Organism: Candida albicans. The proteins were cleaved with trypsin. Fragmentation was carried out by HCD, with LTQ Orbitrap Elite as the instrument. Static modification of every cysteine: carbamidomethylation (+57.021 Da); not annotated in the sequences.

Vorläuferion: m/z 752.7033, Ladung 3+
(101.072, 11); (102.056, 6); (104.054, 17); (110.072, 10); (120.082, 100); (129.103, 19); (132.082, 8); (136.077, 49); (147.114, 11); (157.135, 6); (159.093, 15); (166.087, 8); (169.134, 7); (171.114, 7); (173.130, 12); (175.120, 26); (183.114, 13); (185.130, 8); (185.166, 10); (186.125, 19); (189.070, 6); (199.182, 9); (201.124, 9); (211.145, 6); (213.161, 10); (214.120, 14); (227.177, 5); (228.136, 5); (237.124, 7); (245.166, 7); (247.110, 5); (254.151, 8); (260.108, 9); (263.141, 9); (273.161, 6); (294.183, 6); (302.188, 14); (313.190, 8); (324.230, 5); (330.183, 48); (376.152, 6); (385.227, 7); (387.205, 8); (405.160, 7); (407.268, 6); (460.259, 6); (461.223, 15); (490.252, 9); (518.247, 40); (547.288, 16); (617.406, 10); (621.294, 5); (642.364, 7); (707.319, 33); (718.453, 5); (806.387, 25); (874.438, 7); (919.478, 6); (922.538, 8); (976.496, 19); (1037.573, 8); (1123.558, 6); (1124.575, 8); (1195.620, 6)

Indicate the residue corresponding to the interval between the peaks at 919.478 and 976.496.
The match is glycine (G): gap 57.018, residue mass 57.021.

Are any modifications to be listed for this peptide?
Negative.

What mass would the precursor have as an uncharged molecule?
The calculation (m/z − 1.00728) × 3 returns 2255.088 Da.

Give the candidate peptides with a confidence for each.
YTELNPVGMGAFGLVCSAVDR
Match confidence: very high

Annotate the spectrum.
175.120: y1 +R | 460.259: y4 +AVD | 547.288: y5 +S | 707.319: y6 +C | 806.387: y7 +V | 919.478: y8 +L | 976.496: y9 +G | 1123.558: y10 +F | 621.294: b5 | 874.438: b8 +PVG | 247.110: b2-H2O | 376.152: b3-H2O | 237.124: a2 | 171.114: internal-GL | 185.166: internal-LV-CO | 189.070: internal-GM | 213.161: internal-LV | 228.136: internal-LN | 254.151: internal-PVG | 260.108: internal-VC | 102.056: imm E | 104.054: imm M | 120.082: imm F | 136.077: imm Y

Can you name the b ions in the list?
b5 and b8.

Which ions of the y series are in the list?
y1, y4, y5, y6, y7, y8, y9 and y10.

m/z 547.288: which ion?
The peak at m/z 547.288 comes from y5, that is, the last 5 residues (SAVDR), charge 1+.